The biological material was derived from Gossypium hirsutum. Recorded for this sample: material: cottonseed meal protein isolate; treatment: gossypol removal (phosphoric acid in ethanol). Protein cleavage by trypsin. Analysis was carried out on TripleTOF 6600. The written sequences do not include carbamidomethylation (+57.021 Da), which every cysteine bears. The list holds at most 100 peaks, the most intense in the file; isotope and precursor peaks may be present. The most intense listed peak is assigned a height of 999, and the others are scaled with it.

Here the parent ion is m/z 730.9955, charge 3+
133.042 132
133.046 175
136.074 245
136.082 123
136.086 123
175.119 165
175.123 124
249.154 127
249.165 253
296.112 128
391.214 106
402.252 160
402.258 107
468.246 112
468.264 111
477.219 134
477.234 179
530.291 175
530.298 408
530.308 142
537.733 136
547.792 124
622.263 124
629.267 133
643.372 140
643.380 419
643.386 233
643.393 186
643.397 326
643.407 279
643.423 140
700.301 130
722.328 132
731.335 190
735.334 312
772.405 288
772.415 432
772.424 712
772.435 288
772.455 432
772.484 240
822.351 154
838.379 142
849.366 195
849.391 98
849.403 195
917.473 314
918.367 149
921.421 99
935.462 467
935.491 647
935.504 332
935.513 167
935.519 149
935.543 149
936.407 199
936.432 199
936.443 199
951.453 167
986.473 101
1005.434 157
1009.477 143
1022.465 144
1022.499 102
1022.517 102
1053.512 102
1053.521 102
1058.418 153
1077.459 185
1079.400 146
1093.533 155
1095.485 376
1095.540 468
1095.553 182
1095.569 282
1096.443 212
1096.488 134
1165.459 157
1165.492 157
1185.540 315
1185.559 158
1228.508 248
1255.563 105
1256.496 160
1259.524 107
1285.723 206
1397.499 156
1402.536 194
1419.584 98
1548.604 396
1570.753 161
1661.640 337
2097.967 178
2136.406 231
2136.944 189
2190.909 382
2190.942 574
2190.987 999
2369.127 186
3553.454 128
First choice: YGTHYLNSCCYELQNLR
Chance of being right: 0.99
Also possible: none close
Chemical formula: C94H139N27O30S2
Bond coverage: 11 of 16
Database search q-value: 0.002
Source protein: 2S albumin seed storage protein (LOC107959765, A0A1U8PKJ6)
Protein positions: 69-85
Species: Gossypium hirsutum
Observed mass: 2189.965 Da
Order not fixed by the main ion series: Y1-Y5, N15-L16
Annotated peaks:
- 133.042: imm(C(cam))
- 136.074: imm(Y)
- 175.119: y1
- 402.252: y3
- 468.246: y7++
- 530.308: y4
- 622.263: b5
- 643.386: y5
- 735.334: b6
- 772.435: y6
- 822.351: b13-H2O++
- 849.391: b7
- 917.473: y7-H2O
- 935.491: y7
- 936.432: b8
- 1005.434: y16-H2O++
- 1095.540: y8
- 1096.443: b9
- 1255.563: y9
- 1256.496: b10
- 1402.536: b11-NH3
- 1548.604: b12
- 1661.640: b13
- 2190.987: precursor